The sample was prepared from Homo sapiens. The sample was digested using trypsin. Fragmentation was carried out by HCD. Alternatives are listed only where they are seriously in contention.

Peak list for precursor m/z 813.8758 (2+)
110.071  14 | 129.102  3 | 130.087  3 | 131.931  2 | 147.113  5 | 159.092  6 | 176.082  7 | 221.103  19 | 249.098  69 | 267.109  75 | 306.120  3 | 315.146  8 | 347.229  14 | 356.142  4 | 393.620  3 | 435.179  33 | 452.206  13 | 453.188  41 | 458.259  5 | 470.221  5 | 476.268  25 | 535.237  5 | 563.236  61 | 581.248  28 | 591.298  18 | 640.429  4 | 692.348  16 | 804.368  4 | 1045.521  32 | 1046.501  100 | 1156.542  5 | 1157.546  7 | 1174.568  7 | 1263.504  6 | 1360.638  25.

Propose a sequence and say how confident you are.
1) EHWQPQETN[Deamidated]ESLK (0.99)

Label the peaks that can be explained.
147.113 y(1)
347.229 y(3)
476.268 y(4)
591.298 y(5)
692.348 y(6)
1046.501 y(9)
1174.568 y(10)
1360.638 y(11)
267.109 b(2)
453.188 b(3)
581.248 b(4)
129.102 y(1)-18
130.087 y(1)-17
458.259 y(4)-18
804.368 y(7)-17
1156.542 y(10)-18
249.098 b(2)-18
435.179 b(3)-18
563.236 b(4)-18
315.146 internal WQ
452.206 internal HWQ
110.071 H immonium
159.092 W immonium
1157.546 y(10)-18+i

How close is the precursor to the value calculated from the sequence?
From the calculated m/z, 813.8734, an error of +3.0 ppm follows.